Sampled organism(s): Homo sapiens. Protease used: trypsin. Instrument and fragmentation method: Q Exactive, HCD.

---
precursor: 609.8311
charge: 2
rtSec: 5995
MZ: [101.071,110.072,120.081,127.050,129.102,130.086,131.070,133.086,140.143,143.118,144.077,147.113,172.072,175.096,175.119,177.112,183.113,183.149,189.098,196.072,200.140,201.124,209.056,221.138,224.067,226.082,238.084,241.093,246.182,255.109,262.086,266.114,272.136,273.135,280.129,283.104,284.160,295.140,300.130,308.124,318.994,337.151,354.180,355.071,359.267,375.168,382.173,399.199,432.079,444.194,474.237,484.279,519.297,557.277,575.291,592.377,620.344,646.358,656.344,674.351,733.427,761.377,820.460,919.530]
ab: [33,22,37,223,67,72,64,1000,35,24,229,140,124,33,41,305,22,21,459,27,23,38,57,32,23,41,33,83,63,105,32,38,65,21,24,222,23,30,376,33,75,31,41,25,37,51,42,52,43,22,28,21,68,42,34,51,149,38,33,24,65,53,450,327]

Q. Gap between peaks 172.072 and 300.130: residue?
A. A difference of 128.058 is observed; it matches glutamine (Q), residue mass 128.059.

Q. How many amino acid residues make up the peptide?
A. A total of 10 residues.

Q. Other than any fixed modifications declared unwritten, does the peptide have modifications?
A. Yes, carbamidomethylation on the N-terminus and carbamidomethylation on C7.

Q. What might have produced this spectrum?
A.
1) (cam)-NQVSLTC(cam)LVK	0.85
2) none of these	0.15

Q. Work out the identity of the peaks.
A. 101.071 -> Imm-Q, 129.102 -> y1-18, 130.086 -> y1-17, 144.077 -> a1, 147.113 -> y1, 172.072 -> b1, 183.113 -> int SL-18, 201.124 -> int SL, 246.182 -> y2, 262.086 -> int TC(cam), 272.136 -> a2, 283.104 -> b2-17, 300.130 -> b2, 359.267 -> y3, 375.168 -> int LTC(cam), 382.173 -> b3-17, 399.199 -> b3, 474.237 -> int TC(cam)LV, 519.297 -> y4, 620.344 -> y5, 733.427 -> y6, 820.460 -> y7, 919.530 -> y8

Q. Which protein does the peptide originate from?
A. Immunoglobulin gamma-1 heavy chain (P0DOX5), residues 363 to 372; number of other genes with the same peptide: 4.

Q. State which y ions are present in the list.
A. y1, y2, y3, y4, y5, y6, y7 and y8.